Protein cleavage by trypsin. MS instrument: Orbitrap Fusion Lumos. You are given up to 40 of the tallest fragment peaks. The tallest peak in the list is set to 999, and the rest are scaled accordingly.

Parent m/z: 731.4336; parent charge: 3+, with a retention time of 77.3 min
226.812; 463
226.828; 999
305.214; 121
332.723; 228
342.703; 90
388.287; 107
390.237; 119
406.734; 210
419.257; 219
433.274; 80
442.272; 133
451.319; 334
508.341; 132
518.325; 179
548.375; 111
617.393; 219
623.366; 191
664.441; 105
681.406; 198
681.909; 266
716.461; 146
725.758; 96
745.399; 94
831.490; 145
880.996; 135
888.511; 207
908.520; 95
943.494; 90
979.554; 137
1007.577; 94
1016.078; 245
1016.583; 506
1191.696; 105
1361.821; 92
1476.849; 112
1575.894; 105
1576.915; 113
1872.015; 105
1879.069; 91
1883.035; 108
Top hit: (+304.21)-NVVVN(+0.98)GLVLAEDGRK(+304.21) 98%
Modified residues: a TMTpro tag on the N-terminus, deamidation on N5 and a TMTpro tag on K15; Theoretical neutral mass: 2191.2822 Da; Cleavages seen: 11 of 14; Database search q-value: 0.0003; Precursor neutral mass: 2191.279 Da; Stretches of unproven order: V8-L9, A10-E11, G13-R14
Peaks accounted for: {"y1": 451.32, "y3": 664.44, "y3++": 332.72, "y4++": 390.24, "y6": 979.55, "y8": 1191.70, "y10++": 681.41, "y12": 1575.89, "b1": 419.26, "b2": 518.33, "b3": 617.39, "b4": 716.46, "b5": 831.49, "b6": 888.51, "p-NH3+++": 725.76, "cleaved tag": 305.21, "y10++ iso1": 681.91}